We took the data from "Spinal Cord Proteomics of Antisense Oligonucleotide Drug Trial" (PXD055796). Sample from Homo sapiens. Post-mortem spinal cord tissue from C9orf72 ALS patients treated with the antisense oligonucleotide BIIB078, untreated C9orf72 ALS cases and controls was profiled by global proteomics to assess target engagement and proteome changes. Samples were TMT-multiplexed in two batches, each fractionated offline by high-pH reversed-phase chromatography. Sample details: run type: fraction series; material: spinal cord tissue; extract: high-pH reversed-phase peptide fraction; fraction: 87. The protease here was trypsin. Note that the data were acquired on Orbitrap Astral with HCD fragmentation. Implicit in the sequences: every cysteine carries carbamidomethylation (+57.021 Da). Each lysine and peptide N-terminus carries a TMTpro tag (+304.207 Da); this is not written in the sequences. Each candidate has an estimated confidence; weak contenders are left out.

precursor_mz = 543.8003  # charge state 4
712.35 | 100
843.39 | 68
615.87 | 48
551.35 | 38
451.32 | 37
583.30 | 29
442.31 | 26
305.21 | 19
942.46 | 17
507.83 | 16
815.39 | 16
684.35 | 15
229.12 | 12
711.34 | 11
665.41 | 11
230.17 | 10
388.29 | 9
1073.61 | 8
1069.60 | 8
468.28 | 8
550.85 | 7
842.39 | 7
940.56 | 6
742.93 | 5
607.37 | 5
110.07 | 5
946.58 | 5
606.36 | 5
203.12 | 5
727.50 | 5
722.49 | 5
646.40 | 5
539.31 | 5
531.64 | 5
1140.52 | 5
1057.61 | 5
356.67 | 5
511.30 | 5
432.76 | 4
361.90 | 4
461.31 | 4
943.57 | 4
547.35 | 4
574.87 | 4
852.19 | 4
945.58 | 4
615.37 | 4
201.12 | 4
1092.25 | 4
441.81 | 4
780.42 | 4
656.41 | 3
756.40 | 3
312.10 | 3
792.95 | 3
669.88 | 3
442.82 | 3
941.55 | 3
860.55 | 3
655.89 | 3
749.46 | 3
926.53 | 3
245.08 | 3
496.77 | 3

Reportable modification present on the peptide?
No modification to report.

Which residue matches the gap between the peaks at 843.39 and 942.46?
With a residue mass of 99.07, valine (V) matches the gap of 99.07.

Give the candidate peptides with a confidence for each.
YDEMVESMKK, very high, 99%

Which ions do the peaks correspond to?
y(1) 451.32 | y(2)^2 442.31 | y(3)^2 507.83 | y(4)^2 551.35 | y(5)^2 615.87 | y(6)^2 665.41 | b(1) 468.28 | b(2) 583.30 | b(3) 712.35 | b(4) 843.39 | b(5) 942.46 | b(7)-H2O 1140.52 | a(3) 684.35 | a(4) 815.39 | int(VE-CO) 201.12 | int(VE) 229.12 | int(DE) 245.08 | intact tag 305.21

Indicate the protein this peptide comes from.
14-3-3 protein epsilon (YWHAE, P62258), residues 20 to 29.